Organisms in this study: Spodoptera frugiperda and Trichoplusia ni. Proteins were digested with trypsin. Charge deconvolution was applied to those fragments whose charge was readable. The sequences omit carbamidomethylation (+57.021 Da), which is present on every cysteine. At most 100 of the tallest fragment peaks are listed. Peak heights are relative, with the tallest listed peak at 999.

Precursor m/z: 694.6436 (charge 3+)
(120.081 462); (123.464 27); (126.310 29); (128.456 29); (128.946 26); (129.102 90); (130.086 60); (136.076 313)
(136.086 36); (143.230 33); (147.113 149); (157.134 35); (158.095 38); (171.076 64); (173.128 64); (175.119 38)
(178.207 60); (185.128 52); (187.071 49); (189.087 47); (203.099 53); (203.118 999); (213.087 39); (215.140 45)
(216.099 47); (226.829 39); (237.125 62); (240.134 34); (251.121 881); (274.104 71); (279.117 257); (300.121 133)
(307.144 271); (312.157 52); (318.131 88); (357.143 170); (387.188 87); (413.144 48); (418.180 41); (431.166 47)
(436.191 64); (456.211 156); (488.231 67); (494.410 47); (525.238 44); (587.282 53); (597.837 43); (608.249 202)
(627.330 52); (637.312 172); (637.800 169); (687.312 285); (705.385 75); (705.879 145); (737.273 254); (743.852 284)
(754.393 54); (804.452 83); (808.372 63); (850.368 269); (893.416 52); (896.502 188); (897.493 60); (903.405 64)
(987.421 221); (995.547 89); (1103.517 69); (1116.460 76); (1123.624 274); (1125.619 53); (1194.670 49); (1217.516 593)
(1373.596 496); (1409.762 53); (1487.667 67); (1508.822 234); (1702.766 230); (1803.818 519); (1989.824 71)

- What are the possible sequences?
  FMTSELGVTEHIEGDECK, very high

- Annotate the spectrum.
  251.121 a2, 1217.516 y10, 1803.818 y16, 1373.596 y12, 120.081 imm. F, 687.312 y12++, 743.852 y13++, 307.144 y2, 850.368 y7, 279.117 b2, 737.273 y6, 1702.766 y15, 987.421 y8, 147.113 y1, 300.121 int TSE-H2O, 129.102 y1-H2O, 318.131 int TSE, 387.188 int SELG, 1116.460 y9, 436.191 y3, 171.076 int TS-H2O, 808.372 y14++, 130.086 y1-NH3, 893.416 y16-H2O++, 187.071 int EG, 189.087 int TS, 418.180 y3-H2O